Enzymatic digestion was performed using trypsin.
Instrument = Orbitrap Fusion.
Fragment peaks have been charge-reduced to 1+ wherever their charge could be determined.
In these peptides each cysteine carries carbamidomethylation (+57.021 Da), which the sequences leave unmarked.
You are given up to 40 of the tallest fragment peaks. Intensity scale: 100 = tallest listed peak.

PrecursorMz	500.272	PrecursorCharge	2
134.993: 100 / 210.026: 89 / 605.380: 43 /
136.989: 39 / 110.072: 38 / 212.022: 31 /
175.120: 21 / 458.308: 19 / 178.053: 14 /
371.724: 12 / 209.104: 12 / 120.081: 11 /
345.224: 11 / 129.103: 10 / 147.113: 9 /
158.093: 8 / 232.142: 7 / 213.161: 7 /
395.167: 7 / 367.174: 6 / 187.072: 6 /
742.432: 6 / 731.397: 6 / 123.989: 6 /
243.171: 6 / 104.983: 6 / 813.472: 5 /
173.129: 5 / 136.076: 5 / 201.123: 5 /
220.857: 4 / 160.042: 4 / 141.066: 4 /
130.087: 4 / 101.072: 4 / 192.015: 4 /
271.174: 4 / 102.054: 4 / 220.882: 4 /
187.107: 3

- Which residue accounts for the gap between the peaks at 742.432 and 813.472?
  Gap 71.040: alanine (A), residue mass 71.037.

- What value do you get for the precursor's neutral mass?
  998.529 Da, where the mass equals 2 times (m/z − 1.00728).

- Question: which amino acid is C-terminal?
  R, arginine.

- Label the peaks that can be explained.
    175.120 y1 +R
  345.224 y3 +GI
  458.308 y4 +I
  605.380 y5 +F
  742.432 y6 +H
  371.724 y6^2
  813.472 y7 +A
  187.072 b2 +AD
  395.167 b4 +AH
  158.093 y1-NH3
  271.174 y2-NH3
  367.174 a4
  110.072 immonium H
  120.081 immonium F

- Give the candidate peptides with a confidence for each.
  {"ADAHFIGIR": "99%"}

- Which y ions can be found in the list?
  y1, y3, y4, y5, y6 and y7.

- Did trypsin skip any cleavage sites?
  There are none.

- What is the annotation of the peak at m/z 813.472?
  The ion observed at m/z 813.472 is y7. It represents the last 7 residues (AHFIGIR), charge 1+.

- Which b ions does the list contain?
  b2 and b4.